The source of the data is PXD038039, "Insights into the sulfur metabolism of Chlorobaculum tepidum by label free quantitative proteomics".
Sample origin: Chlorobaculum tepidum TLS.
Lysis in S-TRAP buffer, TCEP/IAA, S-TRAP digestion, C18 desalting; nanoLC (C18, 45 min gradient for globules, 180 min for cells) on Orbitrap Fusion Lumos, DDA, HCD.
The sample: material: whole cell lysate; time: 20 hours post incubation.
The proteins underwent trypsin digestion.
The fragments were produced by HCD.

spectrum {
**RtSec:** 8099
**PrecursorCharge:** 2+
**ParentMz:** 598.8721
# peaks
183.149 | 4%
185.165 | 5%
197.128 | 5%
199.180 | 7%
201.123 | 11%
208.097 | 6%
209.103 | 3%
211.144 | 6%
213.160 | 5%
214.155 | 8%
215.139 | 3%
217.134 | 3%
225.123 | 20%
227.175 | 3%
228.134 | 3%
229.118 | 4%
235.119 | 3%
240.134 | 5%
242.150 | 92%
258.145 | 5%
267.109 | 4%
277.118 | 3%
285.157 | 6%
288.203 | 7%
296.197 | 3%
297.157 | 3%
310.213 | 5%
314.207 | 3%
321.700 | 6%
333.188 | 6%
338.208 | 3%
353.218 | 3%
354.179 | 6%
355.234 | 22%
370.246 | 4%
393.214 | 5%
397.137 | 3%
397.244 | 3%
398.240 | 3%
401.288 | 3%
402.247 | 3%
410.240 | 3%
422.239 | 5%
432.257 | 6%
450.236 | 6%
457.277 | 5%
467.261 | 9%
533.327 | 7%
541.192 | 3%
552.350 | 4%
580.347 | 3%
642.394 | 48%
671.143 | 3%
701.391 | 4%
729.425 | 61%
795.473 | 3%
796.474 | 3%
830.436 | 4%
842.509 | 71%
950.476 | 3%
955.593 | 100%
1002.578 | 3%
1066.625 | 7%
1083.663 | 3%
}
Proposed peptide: LQILSPLVTGR
Probability: 99%
Lower-ranked matches: none found
Mods: none | Precursor error: +0.7 ppm | Bond coverage: 6 of 10 | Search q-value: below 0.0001 | Source protein: UvrABC system protein A (uvrA1, Q8KBU3) | Protein's organism: Chlorobaculum tepidum | Stretches of unproven order: L1-Q2, P6-L7, T9-R11
Marked peaks:
- y3, 333.188
- y4, 432.257
- y6, 642.394
- y6^2+, 321.700
- y7, 729.425
- y8, 842.509
- y9, 955.593
- b2, 242.150
- b3, 355.234
- y10-NH3, 1066.625
- y10-H2O^2+, 533.327
- b2-NH3, 225.123
- b3-NH3, 338.208
- a2, 214.155
- internal-PL-CO, 183.149
- internal-LV-CO, 185.165
- internal-IL-CO, 199.180
- internal-LS, 201.123
- internal-PL, 211.144
- internal-LV, 213.160
- internal-IL, 227.175
- internal-VTG-H2O, 240.134
- internal-VTG, 258.145
- internal-ILS-H2O, 296.197
- internal-PLV, 310.213
- internal-ILS, 314.207
- internal-SPLV, 397.244